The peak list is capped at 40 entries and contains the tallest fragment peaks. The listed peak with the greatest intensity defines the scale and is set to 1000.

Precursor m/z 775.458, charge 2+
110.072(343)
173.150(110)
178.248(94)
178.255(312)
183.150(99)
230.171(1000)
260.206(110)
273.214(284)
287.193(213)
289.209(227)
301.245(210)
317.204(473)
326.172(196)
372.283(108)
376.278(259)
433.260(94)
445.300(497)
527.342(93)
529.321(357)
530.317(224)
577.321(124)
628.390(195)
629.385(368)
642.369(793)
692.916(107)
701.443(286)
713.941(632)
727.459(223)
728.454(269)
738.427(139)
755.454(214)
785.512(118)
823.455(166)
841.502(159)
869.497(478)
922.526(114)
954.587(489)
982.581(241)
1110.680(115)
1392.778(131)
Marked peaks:
* 376.278 = y1+ +K[TMT6plex]
* 823.455 = y5+
* 922.526 = y6+ +V
* 287.193 = b1+ +[TMT6plex]-G
* 529.321 = b3+ +IE
* 628.390 = b4+ +V
* 727.459 = b5+ +V
* 577.321 = y2-NH3+
* 372.283 = a2+
* 230.171 = whole tag
Possible identities:
1. [TMT6plex]-GIEVVGTAW[Dioxidation]K[TMT6plex] [probable, 85%]
Modified residues: a TMT 6/10/11-plex tag on the N-terminus, dioxidation on W9 and a TMT 6/10/11-plex tag on K10
Share of listed intensity explained: 26%
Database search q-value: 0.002
From protein: Corrinoid protein DSY3155 (DSY3155, Q24SP8)
Protein's organism: Desulfitobacterium hafniense
Precursor neutral mass: 1548.901 Da

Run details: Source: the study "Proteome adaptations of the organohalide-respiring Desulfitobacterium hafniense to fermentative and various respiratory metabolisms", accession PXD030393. Sampled organism(s): Desulfitobacterium hafniense DCB-2. Sample details: strain: DCB-2; material: cells; extract: OFF-Gel peptide fraction; fraction: 05. Enzyme used for proteolysis: trypsin. Mass spectrometer Orbitrap Fusion Lumos, fragmentation HCD.